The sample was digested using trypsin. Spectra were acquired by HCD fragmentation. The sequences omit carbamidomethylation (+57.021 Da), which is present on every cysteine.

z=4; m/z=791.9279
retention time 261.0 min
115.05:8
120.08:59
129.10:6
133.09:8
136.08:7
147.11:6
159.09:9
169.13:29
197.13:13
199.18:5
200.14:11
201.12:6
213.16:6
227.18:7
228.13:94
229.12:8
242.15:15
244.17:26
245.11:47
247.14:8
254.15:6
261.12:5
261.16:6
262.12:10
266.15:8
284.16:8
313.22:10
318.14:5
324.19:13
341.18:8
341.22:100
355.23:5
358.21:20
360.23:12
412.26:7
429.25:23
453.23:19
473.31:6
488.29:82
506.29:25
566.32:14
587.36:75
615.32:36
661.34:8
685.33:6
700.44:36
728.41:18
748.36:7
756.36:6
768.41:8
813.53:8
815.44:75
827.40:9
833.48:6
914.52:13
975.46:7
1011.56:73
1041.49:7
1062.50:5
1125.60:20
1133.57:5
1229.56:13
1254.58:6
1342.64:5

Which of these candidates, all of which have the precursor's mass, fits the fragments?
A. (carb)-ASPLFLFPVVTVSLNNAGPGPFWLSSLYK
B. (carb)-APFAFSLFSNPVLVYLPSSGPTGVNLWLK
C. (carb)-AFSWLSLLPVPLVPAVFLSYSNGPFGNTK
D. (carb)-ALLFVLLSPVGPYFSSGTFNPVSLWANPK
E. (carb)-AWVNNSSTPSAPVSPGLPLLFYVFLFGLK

It is D, (carb)-ALLFVLLSPVGPYFSSGTFNPVSLWANPK.

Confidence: 99%
Fragment assignments: 115.05: b1; 120.08: F immonium; 129.10: y1-H2O; 136.08: Y immonium; 147.11: y1; 159.09: W immonium; 169.13: int PV-CO; 197.13: int PV; 199.18: int LL-CO; 200.14: a2; 201.12: int LS; 213.16: int VL; 227.18: int LL; 228.13: b2; 244.17: y2; 247.14: int FV; 254.15: int PVG; 261.12: int PY; 261.16: int LF; 262.12: int FN; 266.15: int SPV-H2O; 284.16: int SPV; 313.22: a3; 318.14: int GPY; 341.18: y3-NH3; 341.22: b3; 358.21: y3; 360.23: int LFV; 429.25: y4; 473.31: int LLFV; 488.29: b4; 506.29: y9^2; 587.36: b5; 615.32: y5; 661.34: int PVGPYF; 700.44: b6; 728.41: y6; 813.53: b7; 815.44: y7; 914.52: y8; 1011.56: y9; 1125.60: y10